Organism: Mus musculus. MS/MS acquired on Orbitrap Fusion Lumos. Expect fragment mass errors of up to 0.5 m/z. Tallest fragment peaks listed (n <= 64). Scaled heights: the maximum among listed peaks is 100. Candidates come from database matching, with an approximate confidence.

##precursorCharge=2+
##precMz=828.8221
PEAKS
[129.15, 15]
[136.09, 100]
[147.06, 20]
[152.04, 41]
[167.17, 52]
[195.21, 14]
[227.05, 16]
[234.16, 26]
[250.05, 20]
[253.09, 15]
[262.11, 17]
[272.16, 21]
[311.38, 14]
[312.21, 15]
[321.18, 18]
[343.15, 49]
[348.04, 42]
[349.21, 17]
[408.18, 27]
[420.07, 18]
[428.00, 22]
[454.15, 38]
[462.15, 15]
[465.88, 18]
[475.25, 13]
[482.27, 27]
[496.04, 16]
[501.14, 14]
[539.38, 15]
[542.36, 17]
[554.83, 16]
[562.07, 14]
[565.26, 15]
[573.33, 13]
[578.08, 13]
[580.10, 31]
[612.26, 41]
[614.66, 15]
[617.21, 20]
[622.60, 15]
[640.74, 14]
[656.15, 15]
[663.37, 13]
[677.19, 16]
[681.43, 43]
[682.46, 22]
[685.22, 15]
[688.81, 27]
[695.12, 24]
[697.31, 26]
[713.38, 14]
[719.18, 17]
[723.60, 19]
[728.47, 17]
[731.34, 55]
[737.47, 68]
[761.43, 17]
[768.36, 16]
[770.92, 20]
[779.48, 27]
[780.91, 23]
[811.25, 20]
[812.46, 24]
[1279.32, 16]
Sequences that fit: {"LS(ph)PSQDHDSSDSSSK": "very likely"}
PTMs: phosphorylation on S2
Monoisotopic mass: 1655.6312 Da
Precursor mass error: -0.9 ppm
Backbone bonds with an ion: 8 of 14
Protein match: Striated muscle-specific serine/threonine-protein kinase (Speg, Q62407)
Position in protein: 857-871
Precursor neutral mass: 1655.630 Da
Residues the ladder does not order: L1-S2, S4-H7, S9-D11
Labelled peaks: 688.81 = y13^2 | 408.18 = y4 | 234.16 = y2 | 697.31 = y7 | 812.46 = y8 | 147.06 = y1 | 321.18 = y3 | 1279.32 = y12 | 129.15 = y1-H2O | 565.26 = a5 | 253.09 = a2 | 663.37 = b13-H3PO4^2 | 475.25 = y9^2 or b9-H3PO4^2